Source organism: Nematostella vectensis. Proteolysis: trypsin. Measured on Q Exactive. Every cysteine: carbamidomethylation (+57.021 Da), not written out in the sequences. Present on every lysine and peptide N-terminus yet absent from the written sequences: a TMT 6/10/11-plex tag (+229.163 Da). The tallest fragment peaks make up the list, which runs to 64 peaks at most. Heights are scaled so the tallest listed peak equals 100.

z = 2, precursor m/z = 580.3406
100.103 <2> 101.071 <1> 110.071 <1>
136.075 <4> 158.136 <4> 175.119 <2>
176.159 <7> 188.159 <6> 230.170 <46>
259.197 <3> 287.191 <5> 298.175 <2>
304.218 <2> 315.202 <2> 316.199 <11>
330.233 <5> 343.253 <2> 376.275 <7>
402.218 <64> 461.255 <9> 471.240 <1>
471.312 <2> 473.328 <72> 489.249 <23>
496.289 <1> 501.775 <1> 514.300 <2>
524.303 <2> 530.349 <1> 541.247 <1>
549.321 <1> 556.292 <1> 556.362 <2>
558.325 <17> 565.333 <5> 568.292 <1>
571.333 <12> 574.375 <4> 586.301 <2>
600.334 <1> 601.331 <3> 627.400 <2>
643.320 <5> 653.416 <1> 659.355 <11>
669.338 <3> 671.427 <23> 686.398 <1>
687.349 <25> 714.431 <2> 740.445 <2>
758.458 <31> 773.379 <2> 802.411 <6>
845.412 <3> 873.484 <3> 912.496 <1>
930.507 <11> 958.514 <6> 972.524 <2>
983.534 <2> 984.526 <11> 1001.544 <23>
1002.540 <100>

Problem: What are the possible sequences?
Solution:
- GDSPTPK	high

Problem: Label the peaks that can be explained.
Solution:
230.17: intact tag
259.20: a1
287.19: b1
376.28: y1
402.22: b2
461.26: a3
471.24: b3-H2O
473.33: y2
489.25: b3
556.36: y3-H2O
568.29: b4-H2O
571.33: precursor-H2O++
574.38: y3
586.30: b4
653.42: y4-H2O
659.36: a5
669.34: b5-H2O
671.43: y4
687.35: b5
740.45: y5-H2O
758.46: y5
873.48: y6